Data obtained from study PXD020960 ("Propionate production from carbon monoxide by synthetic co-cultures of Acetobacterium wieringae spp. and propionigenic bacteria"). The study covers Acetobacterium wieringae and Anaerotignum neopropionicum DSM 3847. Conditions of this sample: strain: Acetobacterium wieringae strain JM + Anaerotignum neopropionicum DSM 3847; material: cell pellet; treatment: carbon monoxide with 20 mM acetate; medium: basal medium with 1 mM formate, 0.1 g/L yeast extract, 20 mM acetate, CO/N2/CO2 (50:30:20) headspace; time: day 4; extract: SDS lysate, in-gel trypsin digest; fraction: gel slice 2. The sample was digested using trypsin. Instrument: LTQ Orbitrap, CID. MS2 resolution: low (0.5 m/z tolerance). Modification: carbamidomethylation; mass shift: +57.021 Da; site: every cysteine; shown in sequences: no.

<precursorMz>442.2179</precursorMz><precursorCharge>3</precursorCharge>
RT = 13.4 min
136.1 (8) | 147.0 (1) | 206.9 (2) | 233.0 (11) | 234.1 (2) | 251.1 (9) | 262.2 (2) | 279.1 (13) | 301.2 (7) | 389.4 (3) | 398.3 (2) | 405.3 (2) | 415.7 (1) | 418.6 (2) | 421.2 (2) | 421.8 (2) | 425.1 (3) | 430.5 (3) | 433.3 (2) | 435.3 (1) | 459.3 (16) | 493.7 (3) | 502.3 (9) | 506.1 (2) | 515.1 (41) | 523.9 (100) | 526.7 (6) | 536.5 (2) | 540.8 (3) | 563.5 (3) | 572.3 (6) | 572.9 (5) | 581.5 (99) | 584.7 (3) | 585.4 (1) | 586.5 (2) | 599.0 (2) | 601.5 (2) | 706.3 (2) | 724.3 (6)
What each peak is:
251.1 a2
279.1 b2
301.2 y5++
389.4 y3
459.3 y8++
502.3 y4
523.9 y9++
572.3 y10-H2O++
581.5 y10++
724.3 b6
Sequence: YDESNDVLNKK
Probability: 99%
Next best: n/a
Elemental formula: C56H89N15O22 | Calculated mass: 1323.6307 Da | Share of listed intensity explained: 68% | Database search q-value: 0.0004 | Measured neutral mass: 1323.632 Da | Order taken from the database: S4-D6, N9-K11